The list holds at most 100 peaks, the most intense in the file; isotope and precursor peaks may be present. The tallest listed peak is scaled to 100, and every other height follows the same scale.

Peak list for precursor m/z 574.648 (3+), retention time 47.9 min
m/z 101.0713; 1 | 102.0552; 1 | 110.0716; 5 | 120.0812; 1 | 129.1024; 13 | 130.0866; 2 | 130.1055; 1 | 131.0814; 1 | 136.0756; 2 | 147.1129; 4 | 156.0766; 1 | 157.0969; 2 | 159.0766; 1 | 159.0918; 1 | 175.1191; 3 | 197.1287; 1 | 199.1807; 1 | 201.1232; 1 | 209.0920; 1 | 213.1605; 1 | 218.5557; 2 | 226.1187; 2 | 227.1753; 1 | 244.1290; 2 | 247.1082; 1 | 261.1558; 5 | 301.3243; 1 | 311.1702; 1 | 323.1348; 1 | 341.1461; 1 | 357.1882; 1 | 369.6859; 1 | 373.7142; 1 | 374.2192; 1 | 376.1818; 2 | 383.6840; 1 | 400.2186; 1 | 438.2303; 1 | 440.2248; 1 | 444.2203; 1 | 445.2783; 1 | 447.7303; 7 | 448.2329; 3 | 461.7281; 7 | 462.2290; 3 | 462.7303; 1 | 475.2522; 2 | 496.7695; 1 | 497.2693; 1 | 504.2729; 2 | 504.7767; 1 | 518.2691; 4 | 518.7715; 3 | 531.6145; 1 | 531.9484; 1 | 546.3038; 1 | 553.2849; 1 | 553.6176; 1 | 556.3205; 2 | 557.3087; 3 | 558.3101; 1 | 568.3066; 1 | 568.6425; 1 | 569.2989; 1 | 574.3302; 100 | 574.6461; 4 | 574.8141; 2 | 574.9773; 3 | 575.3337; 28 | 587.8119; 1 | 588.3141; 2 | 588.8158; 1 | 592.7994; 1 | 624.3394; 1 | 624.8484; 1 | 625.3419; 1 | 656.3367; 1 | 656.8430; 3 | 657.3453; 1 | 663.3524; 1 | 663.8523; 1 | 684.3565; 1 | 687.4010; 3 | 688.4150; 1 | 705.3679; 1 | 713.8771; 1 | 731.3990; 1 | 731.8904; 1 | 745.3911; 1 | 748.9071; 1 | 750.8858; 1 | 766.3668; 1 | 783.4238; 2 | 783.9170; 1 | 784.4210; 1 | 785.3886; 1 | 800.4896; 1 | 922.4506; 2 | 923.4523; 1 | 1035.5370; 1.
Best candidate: GVSVDRNGHIIVVDNK, probability 0.99
Mods: none
Molecular formula: C73H124N24O24
Intensity explained: 29%
Source protein: Tripartite motif-containing protein 2 (Trim2, Q9ESN6)
Residues: 580-595
Taxon: Mus musculus
Order not fixed by the main ion series: G1-V2, V4-G8, I11-V12
Peak assignments:
147.1129,y1 +K
261.1558,y2 +N
131.0814,y2 2+
376.1818,y3 +D
475.2522,y4 +V
687.4010,y6 +IV
800.4896,y7 +I
783.4238,y14 2+
157.0969,b2 +GV
244.1290,b3 +S
785.3886,b8
922.4506,b9 +H
461.7281,b9 2+
1035.5370,b10 +I
518.2691,b10 2+
624.3394,b12 2+ +IV
731.3990,b14 2+ +VD
130.0866,y1-NH3
226.1187,b3-H2O
129.1024,a2
574.6461,precursor 3+
199.1807,int. II-CO
213.1605,int. IV
227.1753,int. II
110.0716,immonium H
130.1055,a2 M+1
462.2290,b9 2+ M+1
462.7303,b9 2+ M+2
518.7715,b10 2+ M+1
574.9773,precursor 3+ M+1
923.4523,b9 M+1

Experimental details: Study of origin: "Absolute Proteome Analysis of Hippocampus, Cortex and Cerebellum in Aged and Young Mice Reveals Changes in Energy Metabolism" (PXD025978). Source organism: Mus musculus. Sample conditions: strain: C57BL/10J; extract: SDS lysate, MED FASP LysC and trypsin digest. Digestion enzyme: trypsin. The fragmentation method was HCD, and the measurements were made on Q Exactive HF.